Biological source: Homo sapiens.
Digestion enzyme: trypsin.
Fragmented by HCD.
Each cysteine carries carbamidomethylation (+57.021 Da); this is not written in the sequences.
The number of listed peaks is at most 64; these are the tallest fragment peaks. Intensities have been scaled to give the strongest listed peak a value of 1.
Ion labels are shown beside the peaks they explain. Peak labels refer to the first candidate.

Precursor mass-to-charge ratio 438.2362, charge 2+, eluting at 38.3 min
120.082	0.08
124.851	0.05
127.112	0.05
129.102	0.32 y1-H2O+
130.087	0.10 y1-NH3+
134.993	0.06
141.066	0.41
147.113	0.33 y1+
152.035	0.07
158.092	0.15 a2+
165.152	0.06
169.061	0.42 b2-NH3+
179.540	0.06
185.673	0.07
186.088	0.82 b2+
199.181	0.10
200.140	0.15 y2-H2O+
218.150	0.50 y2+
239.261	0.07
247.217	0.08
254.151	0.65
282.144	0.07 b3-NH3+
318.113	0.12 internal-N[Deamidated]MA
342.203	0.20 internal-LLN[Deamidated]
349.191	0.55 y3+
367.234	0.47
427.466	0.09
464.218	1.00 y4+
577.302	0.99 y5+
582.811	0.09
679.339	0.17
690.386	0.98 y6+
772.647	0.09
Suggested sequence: ANLLN[Deamidated]MAK, 99%
Elemental formula: C37H66N10O12S
Calculated mass: 874.4582 Da
Precursor error: -0.4 ppm
Share of listed intensity explained: 71%
Bond coverage: 6 of 7
Source protein: RUN and FYVE domain-containing protein 2 (RUFY2, Q8WXA3)
Residues: 12-19
Protein's organism: Homo sapiens
Order not fixed by the main ion series: A1-N2